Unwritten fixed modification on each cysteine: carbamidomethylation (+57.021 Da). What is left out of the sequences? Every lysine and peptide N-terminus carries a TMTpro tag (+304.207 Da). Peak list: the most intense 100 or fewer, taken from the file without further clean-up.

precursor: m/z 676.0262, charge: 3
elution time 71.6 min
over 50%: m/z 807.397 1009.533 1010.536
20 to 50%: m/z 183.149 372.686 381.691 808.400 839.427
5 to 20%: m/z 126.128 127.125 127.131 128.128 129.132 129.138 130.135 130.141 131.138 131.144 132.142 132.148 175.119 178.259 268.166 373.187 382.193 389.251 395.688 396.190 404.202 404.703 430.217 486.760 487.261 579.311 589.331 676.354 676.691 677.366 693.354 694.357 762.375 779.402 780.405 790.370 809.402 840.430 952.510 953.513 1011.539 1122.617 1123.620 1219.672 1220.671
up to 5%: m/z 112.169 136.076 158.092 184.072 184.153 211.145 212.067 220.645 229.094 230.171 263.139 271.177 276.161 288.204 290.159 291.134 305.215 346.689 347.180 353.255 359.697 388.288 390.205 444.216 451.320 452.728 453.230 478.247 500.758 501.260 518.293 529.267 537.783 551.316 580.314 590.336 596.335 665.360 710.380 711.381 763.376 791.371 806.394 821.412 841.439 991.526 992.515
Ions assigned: no assignments
Candidate peptides: unidentified
Precursor neutral mass: 2025.057 Da

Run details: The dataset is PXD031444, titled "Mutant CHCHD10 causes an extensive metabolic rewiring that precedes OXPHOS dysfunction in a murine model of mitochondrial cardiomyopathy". The material is from Mus musculus. Recorded for this sample: material: heart. Cleaved with trypsin. Which instrument and fragmentation? Orbitrap Fusion Lumos and HCD.